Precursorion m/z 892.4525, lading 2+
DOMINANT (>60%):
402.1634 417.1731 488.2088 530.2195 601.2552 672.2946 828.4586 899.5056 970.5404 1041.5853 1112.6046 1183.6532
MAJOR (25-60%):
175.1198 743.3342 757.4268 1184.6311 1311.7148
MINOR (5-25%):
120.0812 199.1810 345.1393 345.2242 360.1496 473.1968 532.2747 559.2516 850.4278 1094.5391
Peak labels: 175.1198 (y1), 1041.5853 (y9), 360.1496 (b4), 417.1731 (b5), 488.2088 (b6), 559.2516 (b7), 743.3342 (b9), 120.0812 (immonium F)
Peptide candidates: {"GQSSGAASPGLFQAGHRR": "75%"}
Measured neutral mass: 1782.890 Da

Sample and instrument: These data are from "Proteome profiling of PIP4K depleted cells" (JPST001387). The sample originates from Homo sapiens. Experimental condition: strain: U2OS; material: cells. The peptides result from digestion with trypsin. Spectra from Q Exactive.